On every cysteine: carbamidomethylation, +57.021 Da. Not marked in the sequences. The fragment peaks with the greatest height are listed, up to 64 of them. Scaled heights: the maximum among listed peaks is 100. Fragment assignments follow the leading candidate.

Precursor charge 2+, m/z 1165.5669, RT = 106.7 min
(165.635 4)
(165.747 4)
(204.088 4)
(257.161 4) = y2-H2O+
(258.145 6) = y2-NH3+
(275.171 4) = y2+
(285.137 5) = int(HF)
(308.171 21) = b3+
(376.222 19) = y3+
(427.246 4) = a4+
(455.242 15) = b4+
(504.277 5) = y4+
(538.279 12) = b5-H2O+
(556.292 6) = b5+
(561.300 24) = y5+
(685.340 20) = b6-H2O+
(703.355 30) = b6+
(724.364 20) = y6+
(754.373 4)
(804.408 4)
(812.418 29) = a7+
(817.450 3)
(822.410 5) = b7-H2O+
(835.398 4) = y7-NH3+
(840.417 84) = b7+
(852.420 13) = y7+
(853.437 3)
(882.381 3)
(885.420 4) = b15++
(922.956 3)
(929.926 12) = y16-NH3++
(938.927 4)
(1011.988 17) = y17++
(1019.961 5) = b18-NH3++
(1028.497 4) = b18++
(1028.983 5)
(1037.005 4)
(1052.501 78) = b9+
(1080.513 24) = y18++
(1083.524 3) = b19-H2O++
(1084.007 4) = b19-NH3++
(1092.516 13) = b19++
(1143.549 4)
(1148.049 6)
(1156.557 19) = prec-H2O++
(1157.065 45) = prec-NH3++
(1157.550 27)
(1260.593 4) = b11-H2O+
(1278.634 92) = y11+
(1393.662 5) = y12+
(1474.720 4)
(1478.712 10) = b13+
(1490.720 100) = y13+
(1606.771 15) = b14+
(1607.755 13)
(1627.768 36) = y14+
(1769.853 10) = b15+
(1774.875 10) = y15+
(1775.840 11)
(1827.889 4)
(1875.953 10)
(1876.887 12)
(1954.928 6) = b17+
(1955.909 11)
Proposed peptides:
#1 VAHFTFHPDPESLQYGQTQK 0.99
Mods: none
Monoisotopic mass: 2329.1127 Da
Precursor error: +2.8 ppm
Explained intensity: 85%
Bond coverage: 15 of 19
Protein: 2-oxoisovalerate dehydrogenase subunit beta, mitochondrial (Bckdhb, Q6P3A8)
Residues: 49-68
Taxon: Mus musculus
Precursor neutral mass: 2329.119 Da

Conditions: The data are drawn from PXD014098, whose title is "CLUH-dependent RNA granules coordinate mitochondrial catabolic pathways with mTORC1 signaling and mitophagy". The biological source of the sample is Mus musculus. The enzyme used for digestion was trypsin. For these measurements the instrument was Q Exactive and fragmentation was done by HCD.